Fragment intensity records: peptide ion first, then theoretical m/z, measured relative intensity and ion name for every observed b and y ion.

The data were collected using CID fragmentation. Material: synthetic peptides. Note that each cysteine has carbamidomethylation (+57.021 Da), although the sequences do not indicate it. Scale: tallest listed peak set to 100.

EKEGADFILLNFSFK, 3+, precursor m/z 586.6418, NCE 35
[258.1448,2] [b2] | [294.1812,18] [y2] | [321.6659,2] [y5(2+)] | [378.2080,10] [y6(2+)] | [381.2133,14] [y3] | [389.1743,4] [b7(2+)] |
[434.7500,32] [y7(2+)] | [445.7163,22] [b8(2+)] | [491.2920,13] [y8(2+)] | [502.2584,53] [b9(2+)] | [515.2460,2] [b5] | [528.2817,21] [y4] |
[558.8004,49] [b10(2+)] | [564.8262,6] [y9(2+)] | [615.8219,10] [b11(2+)] | [630.2729,4] [b6] | [642.3246,79] [y5] | [686.3690,1] [y12(2+)] |
[689.3561,13] [b12(2+)] | [732.8721,43] [b13(2+)] | [750.8903,2] [y13(2+)] | [755.4086,100] [y6] | [777.3414,18] [b7] | [806.4063,16] [b14(2+)] |
[814.9377,2] [y14(2+)] | [868.4927,67] [y7] | [890.4254,29] [b8] | [981.5768,3] [y8] | [1003.5095,10] [b9]

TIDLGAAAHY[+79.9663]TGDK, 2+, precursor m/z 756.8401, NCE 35
[215.1390,2] [b2] | [262.1397,7] [y2] | [319.1612,8] [y3] | [330.1660,24] [b3] | [420.2089,10] [y4] | [425.7245,11] [b9(2+)] |
[436.1709,4] [y7(2+)] | [443.2500,7] [b4] | [471.6895,5] [y8(2+)] | [500.2715,4] [b5] | [507.2080,7] [y9(2+)] | [535.7188,18] [y10(2+)] |
[547.2393,2] [b10(2+)] | [571.3086,8] [b6] | [592.2608,86] [y11(2+)] | [597.7632,8] [b11(2+)] | [626.2739,7] [b12(2+)] | [642.3457,11] [b7] |
[649.7743,100] [y12(2+)] | [663.2385,52] [y5] | [683.7874,10] [b13(2+)] | [706.3163,15] [y13(2+)] | [713.3828,23] [b8] | [800.2975,38] [y6] |
[850.4418,20] [b9] | [871.3346,59] [y7] | [942.3717,62] [y8] | [1013.4088,32] [y9] | [1070.4303,85] [y10] | [1093.4714,12] [b10] |
[1183.5143,10] [y11] | [1194.5190,9] [b11] | [1251.5405,7] [b12] | [1298.5413,19] [y12] | [1366.5675,21] [b13]

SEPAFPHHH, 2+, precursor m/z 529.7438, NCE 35
[217.0819,3] [b2] | [293.1357,3] [y2] | [337.6615,1] [y5(2+)] | [373.1801,1] [y6(2+)] | [385.1718,2] [b4] | [421.7065,100] [y7(2+)] |
[452.2090,2] [b8(2+)] | [486.2278,5] [y8(2+)] | [674.3157,5] [y5] | [745.3528,1] [y6] | [766.3519,1] [b7] | [842.4056,9] [y7] |
[903.4108,1] [b8]